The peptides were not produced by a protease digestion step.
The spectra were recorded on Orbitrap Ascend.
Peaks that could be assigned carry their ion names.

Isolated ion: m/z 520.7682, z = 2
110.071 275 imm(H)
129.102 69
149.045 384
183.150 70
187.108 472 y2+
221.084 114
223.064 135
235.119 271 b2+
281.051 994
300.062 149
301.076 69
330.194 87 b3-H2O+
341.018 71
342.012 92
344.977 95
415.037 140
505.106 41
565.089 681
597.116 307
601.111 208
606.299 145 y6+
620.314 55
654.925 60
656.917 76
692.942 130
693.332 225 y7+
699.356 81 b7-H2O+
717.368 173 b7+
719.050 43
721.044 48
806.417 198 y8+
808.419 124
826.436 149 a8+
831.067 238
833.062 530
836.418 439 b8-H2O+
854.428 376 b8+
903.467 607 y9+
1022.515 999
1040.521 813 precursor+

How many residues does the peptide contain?
Residue count: 10.

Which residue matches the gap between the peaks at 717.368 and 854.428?
The gap amounts to 137.060; the matching residue is histidine (H) at residue mass 137.059.

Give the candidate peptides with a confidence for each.
HPLSPQGHPA (99%)

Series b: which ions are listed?
b2, b7 and b8.